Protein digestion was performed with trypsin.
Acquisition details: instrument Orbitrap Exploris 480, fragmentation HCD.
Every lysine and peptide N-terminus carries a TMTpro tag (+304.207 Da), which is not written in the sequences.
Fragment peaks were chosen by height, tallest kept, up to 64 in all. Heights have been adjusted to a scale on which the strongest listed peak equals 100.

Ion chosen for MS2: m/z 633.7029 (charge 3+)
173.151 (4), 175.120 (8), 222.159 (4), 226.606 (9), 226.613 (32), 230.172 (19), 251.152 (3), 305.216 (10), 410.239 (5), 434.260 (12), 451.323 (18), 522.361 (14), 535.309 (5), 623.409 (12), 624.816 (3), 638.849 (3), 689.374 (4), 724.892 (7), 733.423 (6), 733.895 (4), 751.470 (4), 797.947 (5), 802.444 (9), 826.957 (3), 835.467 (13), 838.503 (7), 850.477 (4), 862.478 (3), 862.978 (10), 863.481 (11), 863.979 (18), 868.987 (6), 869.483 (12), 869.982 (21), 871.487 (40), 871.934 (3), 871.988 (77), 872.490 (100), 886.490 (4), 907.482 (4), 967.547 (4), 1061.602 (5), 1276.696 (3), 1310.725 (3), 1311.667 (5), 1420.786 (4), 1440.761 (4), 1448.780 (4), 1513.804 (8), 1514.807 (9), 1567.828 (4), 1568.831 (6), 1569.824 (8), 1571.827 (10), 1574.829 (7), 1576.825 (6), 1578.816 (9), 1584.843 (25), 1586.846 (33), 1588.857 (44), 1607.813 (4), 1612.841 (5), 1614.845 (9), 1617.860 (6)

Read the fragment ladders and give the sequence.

The precursor at m/z 633.7029, charge 3+, has a neutral mass of 1898.087 Da.

y ladder, read from the C-terminal end, beginning with water plus a proton (19.018):
y1 451.323: +432.305 = K(+304.21)
y2 522.361: +71.038 = A
y3 623.409: +101.048 = T
y4 751.470: +128.061 = Q
y5 838.503: +87.033 = S
y6 967.547: +129.044 = E
Whole peptide (MH+) minus the last y ion: 931.55 = an unassigned stretch

b series (read from the N-terminus; start 1.007, a proton):
b1 434.260: +433.253 = E with the terminal +304.21
b2 535.309: +101.049 = T
b 1061.602: +526.293 = an unassigned stretch
b 1276.696: +215.094 = a gap, perhaps N + T, or Q + S
b 1448.780: +172.084 = a gap, perhaps A + T
(MH+ - H2O) less the final b ion: 432.30 = K(+304.21)

From b 535.309, y 967.547 and the neutral mass: 397.25 = an unassigned stretch

Combined: ET[gap 397.25]ESQTAK. These steps give only the mass of each gap.

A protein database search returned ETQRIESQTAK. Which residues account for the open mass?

QRI weighs 397.244, for the gap of 397.25.
The whole peptide comes to 1898.072 Da, against 1898.087 measured.

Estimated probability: 0.99
Annotation: 305.216 (whole tag); 410.239 (b4^2); 434.260 (b1); 451.323 (y1); 522.361 (y2); 535.309 (b2); 623.409 (y3); 638.849 (b8^2); 689.374 (b9^2); 724.892 (b10^2); 733.423 (y10^2); 751.470 (y4); 802.444 (b4-NH3); 838.503 (y5); 967.547 (y6); 1061.602 (b6); 1276.696 (b8); 1420.786 (a10); 1448.780 (b10)